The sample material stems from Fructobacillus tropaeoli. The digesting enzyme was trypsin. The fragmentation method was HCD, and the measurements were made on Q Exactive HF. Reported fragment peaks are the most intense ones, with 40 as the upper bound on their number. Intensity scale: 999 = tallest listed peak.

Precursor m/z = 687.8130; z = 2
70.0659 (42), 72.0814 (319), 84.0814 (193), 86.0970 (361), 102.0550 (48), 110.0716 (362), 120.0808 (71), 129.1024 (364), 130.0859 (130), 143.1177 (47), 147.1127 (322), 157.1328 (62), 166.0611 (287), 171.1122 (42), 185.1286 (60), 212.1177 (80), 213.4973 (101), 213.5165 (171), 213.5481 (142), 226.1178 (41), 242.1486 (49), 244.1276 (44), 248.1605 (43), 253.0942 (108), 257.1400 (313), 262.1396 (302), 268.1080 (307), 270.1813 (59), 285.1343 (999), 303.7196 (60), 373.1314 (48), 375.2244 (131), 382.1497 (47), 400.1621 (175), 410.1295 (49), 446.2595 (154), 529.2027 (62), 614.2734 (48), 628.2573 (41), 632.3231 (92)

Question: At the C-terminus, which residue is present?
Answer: Residue: lysine (K).

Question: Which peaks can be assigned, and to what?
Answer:
y1+	147.11
y2+	262.14
y3+	375.22
y4+	446.26
y6+	632.32
y11++	614.27
b2+	285.13
b3+	400.16
b4+	529.20
y1-H2O+	129.10
y1-NH3+	130.09
y2-H2O+	244.13
b3-H2O+	382.15
a2+	257.14
int(AL-CO)	157.13
int(AL)	185.13
int(HD)	253.09
immonium V	72.08
immonium K-NH3	84.08
immonium L/I	86.10
immonium E	102.06
immonium H	110.07
immonium F	120.08

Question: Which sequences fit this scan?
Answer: FHDEVDGEALDK (very high, 99%)

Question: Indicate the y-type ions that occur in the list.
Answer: y1, y2, y3, y4, y6 and y11.